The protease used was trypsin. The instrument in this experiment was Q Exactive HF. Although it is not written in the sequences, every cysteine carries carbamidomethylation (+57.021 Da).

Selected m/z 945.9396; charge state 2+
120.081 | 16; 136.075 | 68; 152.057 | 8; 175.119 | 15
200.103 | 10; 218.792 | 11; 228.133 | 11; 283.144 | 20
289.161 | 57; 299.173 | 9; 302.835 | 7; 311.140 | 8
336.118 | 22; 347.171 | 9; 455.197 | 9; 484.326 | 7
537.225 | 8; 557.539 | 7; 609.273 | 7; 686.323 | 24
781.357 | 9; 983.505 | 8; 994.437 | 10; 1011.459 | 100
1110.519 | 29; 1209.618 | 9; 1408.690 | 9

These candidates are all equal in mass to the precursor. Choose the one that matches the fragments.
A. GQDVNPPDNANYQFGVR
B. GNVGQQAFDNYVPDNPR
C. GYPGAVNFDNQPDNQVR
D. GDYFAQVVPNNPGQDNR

GDYFAQVVPNNPGQDNR, option D.

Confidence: high
Ions assigned: 175.119 = y1; 289.161 = y2; 686.323 = y6; 1011.459 = y9; 1110.519 = y10; 1209.618 = y11; 1408.690 = y13; 336.118 = b3; 781.357 = b7; 994.437 = y9-NH3; 200.103 = int AQ; 228.133 = int QV; 283.144 = int YF-CO; 299.173 = int AQV; 311.140 = int YF; 347.171 = int FAQ; 120.081 = imm. F; 136.075 = imm. Y